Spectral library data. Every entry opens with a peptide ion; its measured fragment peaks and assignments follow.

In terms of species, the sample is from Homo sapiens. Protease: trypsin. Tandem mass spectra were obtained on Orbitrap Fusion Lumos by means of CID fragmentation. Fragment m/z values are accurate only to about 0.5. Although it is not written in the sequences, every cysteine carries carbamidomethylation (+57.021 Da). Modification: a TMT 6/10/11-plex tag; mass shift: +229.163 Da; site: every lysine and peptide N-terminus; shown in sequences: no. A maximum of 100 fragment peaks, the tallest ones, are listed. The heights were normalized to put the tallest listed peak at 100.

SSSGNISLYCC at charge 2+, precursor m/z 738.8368
<peak mz="307.13" i="2"/>;
<peak mz="321.14" i="8"/> <y(2)-H2O>;
<peak mz="322.08" i="5"/>;
<peak mz="324.18" i="10"/>;
<peak mz="339.12" i="47"/> <y(2)>;
<peak mz="339.85" i="1"/>;
<peak mz="376.33" i="1"/>;
<peak mz="404.33" i="1"/>;
<peak mz="437.34" i="1"/>;
<peak mz="464.27" i="1"/>;
<peak mz="479.34" i="4"/>;
<peak mz="488.31" i="3"/>;
<peak mz="491.34" i="2"/> <b(3)>;
<peak mz="498.34" i="1"/>;
<peak mz="502.22" i="65"/> <y(3)>;
<peak mz="503.00" i="2"/>;
<peak mz="524.28" i="2"/>;
<peak mz="548.30" i="1"/>;
<peak mz="560.28" i="1"/>;
<peak mz="561.38" i="1"/>;
<peak mz="569.81" i="17"/>;
<peak mz="570.60" i="1"/>;
<peak mz="575.37" i="1"/>;
<peak mz="578.34" i="3"/>;
<peak mz="604.40" i="2"/>;
<peak mz="615.32" i="16"/> <y(4)>;
<peak mz="627.42" i="1"/>;
<peak mz="641.24" i="3"/>;
<peak mz="649.86" i="8"/>;
<peak mz="662.43" i="6"/> <b(5)>;
<peak mz="663.38" i="1"/> <b(5) isotope>;
<peak mz="665.08" i="1"/>;
<peak mz="684.44" i="2"/>;
<peak mz="685.46" i="6"/>;
<peak mz="686.53" i="2"/>;
<peak mz="689.75" i="1"/>;
<peak mz="700.62" i="4"/>;
<peak mz="702.40" i="54"/> <y(5)>;
<peak mz="704.01" i="1"/>;
<peak mz="706.15" i="3"/>;
<peak mz="707.09" i="6"/>;
<peak mz="708.70" i="2"/>;
<peak mz="712.04" i="2"/>;
<peak mz="713.42" i="1"/>;
<peak mz="715.18" i="2"/>;
<peak mz="716.10" i="1"/>;
<peak mz="717.28" i="2"/>;
<peak mz="718.27" i="2"/>;
<peak mz="719.25" i="2"/>;
<peak mz="719.93" i="1"/>;
<peak mz="720.85" i="4"/>;
<peak mz="721.61" i="1"/>;
<peak mz="722.47" i="3"/>;
<peak mz="724.39" i="2"/>;
<peak mz="727.20" i="3"/>;
<peak mz="729.98" i="10"/> <precursor-H2O 2+>;
<peak mz="774.71" i="2"/>;
<peak mz="775.52" i="62"/> <b(6)>;
<peak mz="776.63" i="1"/> <b(6) isotope>;
<peak mz="815.45" i="5"/> <y(6)>;
<peak mz="832.60" i="2"/>;
<peak mz="862.57" i="21"/> <b(7)>;
<peak mz="900.65" i="3"/>;
<peak mz="902.48" i="1"/>;
<peak mz="929.57" i="1"/>;
<peak mz="957.64" i="2"/> <b(8)-H2O>;
<peak mz="958.59" i="2"/>;
<peak mz="974.68" i="1"/>;
<peak mz="975.60" i="100"/> <b(8)>;
<peak mz="976.89" i="2"/>;
<peak mz="986.53" i="2"/> <y(8)>;
<peak mz="1073.48" i="2"/>;
<peak mz="1120.60" i="1"/>;
<peak mz="1121.69" i="2"/> <b(9)-NH3>;
<peak mz="1137.95" i="2"/>;
<peak mz="1138.72" i="97"/> <b(9)>;
<peak mz="1139.71" i="3"/> <b(9) isotope>;
<peak mz="1160.59" i="1"/>;
<peak mz="1298.73" i="21"/> <b(10)>
Probability: 99%

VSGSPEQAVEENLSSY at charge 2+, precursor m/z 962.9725
<peak mz="329.29" i="1"/>;
<peak mz="373.19" i="2"/>;
<peak mz="376.35" i="1"/>;
<peak mz="416.23" i="1"/>;
<peak mz="532.29" i="2"/>;
<peak mz="542.99" i="3"/>;
<peak mz="560.34" i="7"/> <b(4)>;
<peak mz="573.26" i="2"/>;
<peak mz="583.39" i="4"/> <y(5)>;
<peak mz="607.36" i="3"/>;
<peak mz="642.42" i="2"/>;
<peak mz="671.84" i="4"/>;
<peak mz="686.05" i="1"/>;
<peak mz="712.36" i="3"/> <y(6)>;
<peak mz="728.90" i="7"/>;
<peak mz="737.72" i="1"/>;
<peak mz="771.56" i="2"/>;
<peak mz="776.53" i="5"/>;
<peak mz="777.32" i="1"/>;
<peak mz="778.39" i="1"/>;
<peak mz="784.27" i="1"/>;
<peak mz="785.51" i="100"/>;
<peak mz="786.53" i="6"/> <b(6)>;
<peak mz="787.47" i="2"/> <b(6) isotope>;
<peak mz="805.36" i="1"/>;
<peak mz="806.68" i="2"/>;
<peak mz="811.66" i="2"/>;
<peak mz="812.76" i="1"/>;
<peak mz="814.98" i="1"/>;
<peak mz="820.22" i="15"/>;
<peak mz="823.41" i="2"/>;
<peak mz="824.45" i="3"/> <y(7)-NH3>;
<peak mz="828.98" i="23"/>;
<peak mz="829.74" i="2"/>;
<peak mz="840.31" i="1"/>;
<peak mz="841.48" i="18"/> <y(7)>;
<peak mz="845.79" i="1"/>;
<peak mz="849.77" i="1"/>;
<peak mz="850.42" i="1"/>;
<peak mz="852.74" i="1"/>;
<peak mz="854.65" i="4"/>;
<peak mz="860.31" i="1"/>;
<peak mz="861.82" i="2"/>;
<peak mz="862.63" i="3"/>;
<peak mz="863.47" i="14"/>;
<peak mz="864.22" i="2"/>;
<peak mz="866.00" i="1"/>;
<peak mz="872.53" i="2"/>;
<peak mz="878.52" i="3"/>;
<peak mz="879.32" i="2"/>;
<peak mz="880.27" i="1"/>;
<peak mz="890.07" i="1"/>;
<peak mz="905.24" i="1"/>;
<peak mz="914.55" i="6"/> <b(7)>;
<peak mz="923.59" i="2"/>;
<peak mz="926.81" i="2"/>;
<peak mz="930.46" i="2"/>;
<peak mz="931.07" i="13"/>;
<peak mz="932.71" i="1"/>;
<peak mz="933.98" i="3"/>;
<peak mz="935.49" i="1"/>;
<peak mz="936.25" i="2"/>;
<peak mz="937.10" i="3"/>;
<peak mz="938.46" i="4"/>;
<peak mz="939.72" i="2"/>;
<peak mz="940.49" i="5"/> <y(8)>;
<peak mz="941.56" i="2"/> <y(8) isotope>;
<peak mz="945.09" i="20"/>;
<peak mz="946.32" i="2"/>;
<peak mz="947.31" i="1"/>;
<peak mz="950.87" i="1"/>;
<peak mz="953.93" i="1"/>;
<peak mz="985.57" i="8"/> <b(8)>;
<peak mz="1010.63" i="1"/>;
<peak mz="1011.47" i="2"/> <y(9)>;
<peak mz="1016.51" i="1"/>;
<peak mz="1032.40" i="2"/>;
<peak mz="1033.24" i="1"/>;
<peak mz="1046.91" i="12"/>;
<peak mz="1047.73" i="6"/>;
<peak mz="1064.23" i="1"/>;
<peak mz="1066.59" i="2"/>;
<peak mz="1072.19" i="1"/>;
<peak mz="1083.65" i="1"/>;
<peak mz="1084.65" i="40"/> <b(9)>;
<peak mz="1085.51" i="2"/> <b(9) isotope>;
<peak mz="1120.90" i="2"/>;
<peak mz="1139.51" i="2"/> <y(10)>;
<peak mz="1158.16" i="2"/>;
<peak mz="1213.72" i="12"/> <b(10)>;
<peak mz="1269.58" i="2"/>;
<peak mz="1342.73" i="16"/> <b(11)>;
<peak mz="1365.65" i="8"/> <y(12)>;
<peak mz="1366.73" i="1"/> <y(12) isotope>;
<peak mz="1456.77" i="4"/> <b(12)>;
<peak mz="1569.90" i="7"/> <b(13)>;
<peak mz="1596.79" i="4"/> <y(15)>
Probability: 99%

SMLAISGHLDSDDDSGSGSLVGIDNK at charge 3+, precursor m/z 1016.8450
<peak mz="376.29" i="4"/> <y(1)>;
<peak mz="490.37" i="21"/> <y(2)>;
<peak mz="499.85" i="7"/>;
<peak mz="513.74" i="14"/> <b(8) 2+>;
<peak mz="561.36" i="5"/> <b(3)>;
<peak mz="570.33" i="6"/> <b(9) 2+>;
<peak mz="605.40" i="23"/> <y(3)>;
<peak mz="627.95" i="20"/> <b(10) 2+>;
<peak mz="632.40" i="15"/> <b(4)>;
<peak mz="662.36" i="3"/>;
<peak mz="671.34" i="6"/>;
<peak mz="718.59" i="11"/> <y(4)>;
<peak mz="728.99" i="14"/> <b(12) 2+>;
<peak mz="745.50" i="20"/> <b(5)>;
<peak mz="746.39" i="3"/> <b(5) isotope>;
<peak mz="758.50" i="6"/> <y(5)-NH3>;
<peak mz="774.49" i="4"/>;
<peak mz="775.56" i="100"/> <y(5)>;
<peak mz="776.75" i="3"/> <y(5) isotope>;
<peak mz="786.49" i="21"/> <b(13) 2+>;
<peak mz="791.97" i="6"/>;
<peak mz="832.56" i="6"/> <b(6)>;
<peak mz="834.91" i="4"/> <b(14)-H2O 2+>;
<peak mz="844.03" i="45"/> <b(14) 2+>;
<peak mz="866.83" i="4"/>;
<peak mz="870.93" i="4"/>;
<peak mz="871.71" i="5"/>;
<peak mz="873.57" i="3"/>;
<peak mz="874.62" i="46"/> <y(6)>;
<peak mz="878.50" i="5"/> <b(15)-H2O 2+>;
<peak mz="886.67" i="3"/>;
<peak mz="887.55" i="17"/> <b(15) 2+>;
<peak mz="889.60" i="9"/> <b(7)>;
<peak mz="907.10" i="7"/>;
<peak mz="915.92" i="8"/> <b(16) 2+>;
<peak mz="936.18" i="6"/>;
<peak mz="945.71" i="4"/>;
<peak mz="950.62" i="16"/> <b(17)-H2O 2+>;
<peak mz="959.67" i="16"/> <b(17) 2+>;
<peak mz="968.64" i="3"/>;
<peak mz="971.67" i="4"/>;
<peak mz="978.98" i="10"/> <b(18)-H2O 2+>;
<peak mz="986.32" i="4"/>;
<peak mz="987.83" i="27"/> <b(18) 2+ or y(7)>;
<peak mz="988.64" i="8"/>;
<peak mz="992.90" i="85"/>;
<peak mz="994.02" i="7"/>;
<peak mz="995.58" i="5"/>;
<peak mz="998.67" i="12"/> <a(8)>;
<peak mz="999.54" i="4"/>;
<peak mz="1000.50" i="4"/>;
<peak mz="1005.01" i="8"/>;
<peak mz="1022.55" i="10"/> <b(19)-H2O 2+>;
<peak mz="1026.77" i="8"/>;
<peak mz="1031.60" i="15"/> <b(19) 2+>;
<peak mz="1065.02" i="5"/>;
<peak mz="1070.20" i="4"/>;
<peak mz="1074.02" i="5"/>;
<peak mz="1074.67" i="11"/> <y(8)>;
<peak mz="1079.06" i="40"/> <b(20)-H2O 2+>;
<peak mz="1079.76" i="8"/>;
<peak mz="1088.15" i="36"/> <b(20) 2+>;
<peak mz="1123.65" i="5"/>;
<peak mz="1128.47" i="12"/>;
<peak mz="1131.78" i="17"/> <y(9)>;
<peak mz="1137.65" i="81"/> <b(21) 2+>;
<peak mz="1138.43" i="4"/>;
<peak mz="1139.67" i="7"/> <b(9)>;
<peak mz="1143.54" i="3"/>;
<peak mz="1152.59" i="10"/> <y(21) 2+>;
<peak mz="1157.22" i="6"/>;
<peak mz="1166.16" i="25"/> <b(22) 2+>;
<peak mz="1166.94" i="4"/>;
<peak mz="1189.18" i="9"/>;
<peak mz="1190.26" i="3"/>;
<peak mz="1208.76" i="5"/>;
<peak mz="1213.92" i="5"/>;
<peak mz="1218.78" i="7"/> <y(10)>;
<peak mz="1222.73" i="15"/> <b(23) 2+>;
<peak mz="1244.73" i="3"/> <y(23) 2+>;
<peak mz="1254.75" i="8"/> <b(10)>;
<peak mz="1271.20" i="7"/> <b(24)-H2O 2+>;
<peak mz="1275.78" i="11"/> <y(11)>;
<peak mz="1280.15" i="22"/> <b(24) 2+>;
<peak mz="1337.36" i="5"/> <b(25) 2+>;
<peak mz="1342.02" i="4"/>;
<peak mz="1344.79" i="3"/> <y(12)-H2O>;
<peak mz="1362.80" i="26"/> <y(12)>;
<peak mz="1363.74" i="4"/> <y(12) isotope>;
<peak mz="1366.80" i="5"/> <y(25) 2+>;
<peak mz="1445.91" i="6"/>;
<peak mz="1447.61" i="5"/>;
<peak mz="1456.88" i="5"/> <b(12)>;
<peak mz="1477.84" i="10"/> <y(13)>;
<peak mz="1571.86" i="4"/> <b(13)>;
<peak mz="1592.91" i="8"/> <y(14)>;
<peak mz="1686.81" i="6"/> <b(14)>;
<peak mz="1707.87" i="5"/> <y(15)>;
<peak mz="1794.97" i="6"/> <y(16)>;
<peak mz="1909.91" i="7"/> <y(17)>
Probability: 99%